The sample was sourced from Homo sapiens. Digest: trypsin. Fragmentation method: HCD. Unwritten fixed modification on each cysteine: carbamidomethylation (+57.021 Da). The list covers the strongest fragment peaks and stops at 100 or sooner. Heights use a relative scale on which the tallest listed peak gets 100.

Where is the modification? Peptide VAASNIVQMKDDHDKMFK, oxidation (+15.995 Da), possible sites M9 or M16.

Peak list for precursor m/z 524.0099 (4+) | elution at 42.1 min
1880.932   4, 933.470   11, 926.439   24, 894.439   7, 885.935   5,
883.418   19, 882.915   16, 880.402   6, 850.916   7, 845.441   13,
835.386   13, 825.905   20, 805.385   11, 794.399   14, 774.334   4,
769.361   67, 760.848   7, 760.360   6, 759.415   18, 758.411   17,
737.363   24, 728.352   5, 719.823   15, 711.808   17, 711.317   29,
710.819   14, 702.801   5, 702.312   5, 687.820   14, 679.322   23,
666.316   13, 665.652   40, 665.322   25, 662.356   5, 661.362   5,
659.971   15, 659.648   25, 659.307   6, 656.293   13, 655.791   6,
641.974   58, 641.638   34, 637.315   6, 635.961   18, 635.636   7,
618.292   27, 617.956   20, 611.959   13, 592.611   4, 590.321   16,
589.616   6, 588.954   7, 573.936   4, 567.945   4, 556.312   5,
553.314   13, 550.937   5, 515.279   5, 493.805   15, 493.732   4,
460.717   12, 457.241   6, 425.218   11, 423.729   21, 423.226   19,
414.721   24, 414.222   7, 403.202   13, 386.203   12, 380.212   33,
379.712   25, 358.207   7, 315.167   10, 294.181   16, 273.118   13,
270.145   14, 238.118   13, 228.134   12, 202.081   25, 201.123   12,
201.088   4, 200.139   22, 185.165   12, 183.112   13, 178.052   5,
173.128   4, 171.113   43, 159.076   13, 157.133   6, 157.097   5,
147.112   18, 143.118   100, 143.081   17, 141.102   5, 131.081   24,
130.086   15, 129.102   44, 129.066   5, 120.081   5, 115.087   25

The modification is located at M9, i.e. VAASNIVQM[Oxidation]KDDHDKMFK. M9 accounts for y6²⁺ at 403.202, y7²⁺ at 460.717 and y4 at 553.314, which M16 cannot do.

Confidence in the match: 99%
Marked peaks: 120.081: imm F; 129.102: y1-H2O; 130.086: y1-NH3; 143.118: a2; 147.112: y1; 171.113: b2; 273.118: internal ASN; 294.181: y2; 315.167: internal SNI; 386.203: internal ASNI; 403.202: y6²⁺; 425.218: y3; 460.717: y7²⁺; 550.937: y13³⁺; 553.314: y4; 556.312: b6; 588.954: y14³⁺; 617.956: y15³⁺; 618.292: y15³⁺ M+1; 641.638: y16³⁺; 641.974: y16³⁺ M+1; 655.791: y10²⁺; 665.322: y17³⁺; 665.652: y17³⁺ M+1; 710.819: y11-H2O²⁺; 711.317: y11-NH3²⁺; 719.823: y11²⁺; 737.363: y12-CH4SO²⁺; 760.360: y12-H2O²⁺; 760.848: y12-NH3²⁺; 769.361: y12²⁺; 825.905: y13²⁺; 882.915: y14²⁺; 883.418: y14²⁺ M+1; 894.439: y15-CH4SO²⁺; 926.439: y15²⁺